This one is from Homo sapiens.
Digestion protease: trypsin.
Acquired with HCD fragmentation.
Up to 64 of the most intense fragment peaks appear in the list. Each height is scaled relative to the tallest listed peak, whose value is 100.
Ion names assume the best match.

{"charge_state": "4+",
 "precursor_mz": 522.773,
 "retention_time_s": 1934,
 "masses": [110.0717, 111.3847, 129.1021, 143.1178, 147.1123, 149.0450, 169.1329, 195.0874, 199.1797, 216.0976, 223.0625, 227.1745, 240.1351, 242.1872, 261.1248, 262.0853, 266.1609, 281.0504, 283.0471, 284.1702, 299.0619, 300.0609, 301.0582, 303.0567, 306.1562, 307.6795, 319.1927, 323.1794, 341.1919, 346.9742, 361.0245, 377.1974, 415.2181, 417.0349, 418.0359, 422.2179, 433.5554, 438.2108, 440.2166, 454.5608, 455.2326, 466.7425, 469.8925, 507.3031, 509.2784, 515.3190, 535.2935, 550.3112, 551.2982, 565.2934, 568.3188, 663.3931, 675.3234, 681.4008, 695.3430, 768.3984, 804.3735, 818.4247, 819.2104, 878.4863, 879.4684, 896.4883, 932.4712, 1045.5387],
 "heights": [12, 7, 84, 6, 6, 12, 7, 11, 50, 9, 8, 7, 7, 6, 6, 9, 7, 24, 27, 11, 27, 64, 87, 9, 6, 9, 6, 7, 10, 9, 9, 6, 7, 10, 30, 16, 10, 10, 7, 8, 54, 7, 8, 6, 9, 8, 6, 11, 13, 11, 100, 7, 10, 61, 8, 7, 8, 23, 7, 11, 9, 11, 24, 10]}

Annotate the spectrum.
110.0717 is imm. H, 129.1021 is y1-H2O, 147.1123 is y1, 242.1872 is b2, 266.1609 is y2-H2O, 284.1702 is y2, 307.6795 is b5^2, 323.1794 is y3-H2O, 341.1919 is y3, 438.2108 is y4-NH3, 455.2326 is y4, 466.7425 is b9^2, 469.8925 is b13^3, 551.2982 is y5-NH3, 568.3188 is y5, 681.4008 is y6, 695.3430 is b13-H2O^2, 878.4863 is y8-H2O, 879.4684 is y8-NH3, 896.4883 is y8, 932.4712 is b9, 1045.5387 is b10

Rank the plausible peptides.
IKKEDSSSGLM[Oxidation]NTLLNGHK
Match probability: 99%

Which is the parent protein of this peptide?
SWI/SNF-related matrix-associated actin-dependent regulator of chromatin subfamily E member 1-related (HMG20B, Q9P0W2), residues 155 to 173.

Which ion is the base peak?
At m/z 568.3188 the ion is y5, which denotes the last 5 residues (LNGHK), charge 1+.

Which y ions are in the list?
y1, y2, y3, y4, y5, y6 and y8.

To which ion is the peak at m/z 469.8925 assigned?
m/z 469.8925 is assigned as b13^3, that is, the first 13 residues (IKKEDSSSGLMNT), charge 3+.